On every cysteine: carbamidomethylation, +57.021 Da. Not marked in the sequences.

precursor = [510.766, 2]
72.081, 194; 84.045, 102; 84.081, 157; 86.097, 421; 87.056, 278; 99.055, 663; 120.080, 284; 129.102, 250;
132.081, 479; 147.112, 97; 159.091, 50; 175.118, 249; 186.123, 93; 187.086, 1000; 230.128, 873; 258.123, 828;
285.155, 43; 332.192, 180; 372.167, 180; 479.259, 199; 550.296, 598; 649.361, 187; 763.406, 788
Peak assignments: imm. V 72.081, imm. K-NH3 84.081, imm. N 87.056, imm. F 120.080, y1-H2O 129.102, y1 147.112, imm. W 159.091, a2 230.128, b2 258.123, int. NVA 285.155, y3 332.192, b3 372.167, y4 479.259, y5 550.296, y6 649.361, y7 763.406
Possible sequences: {"AWNVAFNAK": "99%"}
Chemical formula: C48H69N13O12; Monoisotopic mass: 1019.5189 Da; Matched intensity: 63%; Bond coverage: 6 of 8; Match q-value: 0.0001; Source protein: Gamma-glutamyl phosphate reductase (proA, Q88DL4); Protein's organism: Pseudomonas putida; Measured neutral mass: 1019.517 Da

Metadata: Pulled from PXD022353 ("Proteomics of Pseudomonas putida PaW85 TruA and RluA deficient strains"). Biological source: Pseudomonas putida KT2440. Conditions of this sample: strain: PaW85 (KT2440 isogenic); material: whole cells; genotype: rluA deletion; medium: M9 glucose + casamino acids; time: mid-log phase. The protein sample was treated with trypsin for digestion. Spectrometer: LTQ Orbitrap XL.